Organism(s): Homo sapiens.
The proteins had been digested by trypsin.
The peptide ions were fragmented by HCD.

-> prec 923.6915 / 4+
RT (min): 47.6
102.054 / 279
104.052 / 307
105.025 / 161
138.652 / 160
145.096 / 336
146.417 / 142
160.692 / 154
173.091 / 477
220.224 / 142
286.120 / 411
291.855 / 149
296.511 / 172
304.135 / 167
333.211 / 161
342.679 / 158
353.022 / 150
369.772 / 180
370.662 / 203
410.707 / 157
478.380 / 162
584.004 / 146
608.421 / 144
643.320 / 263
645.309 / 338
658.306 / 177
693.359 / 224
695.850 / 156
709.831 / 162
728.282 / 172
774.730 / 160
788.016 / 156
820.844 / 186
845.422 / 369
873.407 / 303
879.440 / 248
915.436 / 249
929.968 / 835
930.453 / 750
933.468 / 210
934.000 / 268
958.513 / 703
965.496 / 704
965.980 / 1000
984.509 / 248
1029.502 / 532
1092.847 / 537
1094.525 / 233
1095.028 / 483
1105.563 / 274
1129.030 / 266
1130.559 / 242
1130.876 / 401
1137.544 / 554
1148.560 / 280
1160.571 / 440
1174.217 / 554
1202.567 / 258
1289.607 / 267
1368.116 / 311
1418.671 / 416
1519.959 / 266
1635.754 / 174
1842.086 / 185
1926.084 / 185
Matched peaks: 102.054 (Imm-E) | 104.052 (Imm-M) | 145.096 (a2) | 173.091 (b2) | 286.120 (b3-18) | 304.135 (b3) | 333.211 (y3) | 643.320 (y11^2) | 645.309 (b12^2) | 709.831 (b13^2) | 845.422 (b8) | 879.440 (y15^2) | 929.968 (y16^2) | 958.513 (b9) | 965.496 (y17^2) | 1029.502 (y18^2) | 1129.030 (y20-17^2) | 1130.559 (y10-18) | 1137.544 (y20^2) | 1148.560 (y10) | 1160.571 (b11) | 1289.607 (b12) | 1418.671 (b13)
Hits:
1. ATMLGRTNISDEESEQATEMLVHNAQNLM(ox)QSVK [highly likely]
Mods: oxidation on M29 | Error: +2.2 ppm | Bonds covered: 14 of 32 | Source protein: Vinculin (VCL, P18206) | Position in protein: 1071-1103 | Taxon: Homo sapiens | Measured neutral mass: 3690.737 Da